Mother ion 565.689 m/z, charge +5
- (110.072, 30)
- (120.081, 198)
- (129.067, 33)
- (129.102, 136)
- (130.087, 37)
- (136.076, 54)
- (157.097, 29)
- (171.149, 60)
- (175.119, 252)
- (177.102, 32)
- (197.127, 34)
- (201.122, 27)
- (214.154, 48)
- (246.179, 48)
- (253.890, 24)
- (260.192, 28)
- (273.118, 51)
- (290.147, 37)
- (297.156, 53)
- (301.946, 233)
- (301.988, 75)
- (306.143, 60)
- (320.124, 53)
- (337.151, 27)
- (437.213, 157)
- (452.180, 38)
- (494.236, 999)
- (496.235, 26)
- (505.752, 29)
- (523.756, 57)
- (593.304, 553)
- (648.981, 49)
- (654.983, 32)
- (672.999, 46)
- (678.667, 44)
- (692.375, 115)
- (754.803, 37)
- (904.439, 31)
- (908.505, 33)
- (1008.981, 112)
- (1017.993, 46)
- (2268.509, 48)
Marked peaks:
imm. H	110.072
imm. F	120.081
internal-GA	129.067
internal-VG-CO	129.102
internal-VG	157.097
y1	175.119
a2	214.154
y2-NH3	273.118
y2	290.147
y5(2+)	297.156
internal-GFD	320.124
y3	437.213
y4	494.236
y5	593.304
b17(3+)	654.983
b18(3+)	678.667
y6	692.375
b18-NH3(2+)	1008.981
Sequence: QIELKPGFLM(ox)EHDHDVGAVVVGFDR, probability 0.90
Modified residues: oxidation on M10 | Intensity explained: 71% | Bonds covered: 8 of 24 | Measured neutral mass: 2823.409 Da

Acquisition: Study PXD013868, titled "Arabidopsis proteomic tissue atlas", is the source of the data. Species sampled: Arabidopsis thaliana. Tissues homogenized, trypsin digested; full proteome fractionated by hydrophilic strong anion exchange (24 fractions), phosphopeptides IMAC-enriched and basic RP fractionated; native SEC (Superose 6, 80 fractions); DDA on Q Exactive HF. Experimental condition: strain: Columbia-0; genotype: wild type. Digest: trypsin. Spectra were recorded on Q Exactive HF using HCD fragmentation.